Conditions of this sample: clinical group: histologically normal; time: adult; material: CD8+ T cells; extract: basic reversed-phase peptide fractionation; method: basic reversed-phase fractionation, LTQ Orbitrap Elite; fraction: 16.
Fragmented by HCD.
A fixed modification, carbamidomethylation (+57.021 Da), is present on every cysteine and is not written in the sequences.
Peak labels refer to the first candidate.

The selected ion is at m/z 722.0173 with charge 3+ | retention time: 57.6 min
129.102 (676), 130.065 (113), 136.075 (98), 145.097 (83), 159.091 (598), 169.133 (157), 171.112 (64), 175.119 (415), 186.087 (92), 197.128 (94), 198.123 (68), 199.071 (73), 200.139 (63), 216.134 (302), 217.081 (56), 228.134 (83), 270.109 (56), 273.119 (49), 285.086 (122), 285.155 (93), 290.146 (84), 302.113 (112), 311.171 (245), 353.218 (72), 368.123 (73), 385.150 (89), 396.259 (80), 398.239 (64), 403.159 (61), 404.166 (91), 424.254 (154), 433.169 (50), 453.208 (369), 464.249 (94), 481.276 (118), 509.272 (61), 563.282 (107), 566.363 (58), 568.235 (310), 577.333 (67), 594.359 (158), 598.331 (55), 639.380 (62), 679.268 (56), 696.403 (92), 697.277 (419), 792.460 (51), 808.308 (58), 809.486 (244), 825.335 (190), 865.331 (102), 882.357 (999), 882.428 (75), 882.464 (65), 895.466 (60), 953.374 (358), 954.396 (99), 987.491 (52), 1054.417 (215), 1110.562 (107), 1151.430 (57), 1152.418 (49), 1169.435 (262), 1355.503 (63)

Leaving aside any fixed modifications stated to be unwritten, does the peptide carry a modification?
No, nothing to report.

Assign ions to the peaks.
175.12 [y1 +R] | 290.15 [y2 +D] | 453.21 [y3 +Y] | 568.24 [y4 +D] | 697.28 [y5 +E] | 825.34 [y6 +Q] | 882.36 [y7 +G] | 216.13 [b2 +SK] | 639.38 [b6] | 696.40 [b7 +G] | 809.49 [b8 +L] | 273.12 [y2-17] | 679.27 [y5-18] | 808.31 [y6-17] | 404.17 [y6-18(2+)] | 865.33 [y7-17] | 433.17 [y7-17(2+)] | 198.12 [b2-18] | 509.27 [b5-17] | 792.46 [b8-17] | 169.13 [internal PV-28] | 171.11 [internal LG] | 186.09 [internal GQ] | 197.13 [internal PV] | 199.07 [internal DT-18] | 200.14 [internal NL-28] | 217.08 [internal DT] | 228.13 [internal NL] | 285.16 [internal NLG] | 302.11 [internal WD] | 311.17 [internal PVN] | 385.15 [internal WDT-18] | 398.24 [internal NLGL] | 403.16 [internal WDT] | 424.25 [internal PVNL] | 481.28 [internal PVNLG] | 594.36 [internal PVNLGL] | 136.08 [immonium Y] | 159.09 [immonium W]

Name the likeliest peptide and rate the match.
{"SKPVNLGLWDTAGQEDYDR": "98%"}

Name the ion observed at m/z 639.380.
m/z 639.380 represents b6, namely the first 6 residues (SKPVNL), charge 1+.

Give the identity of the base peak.
m/z 882.357 is identified as y7, representing the last 7 residues (GQEDYDR), charge 1+.

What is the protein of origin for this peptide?
Ras-related C3 botulinum toxin substrate 2 (RAC2, P15153), residues 48 to 66.

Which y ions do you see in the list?
y1, y2, y3, y4, y5, y6 and y7.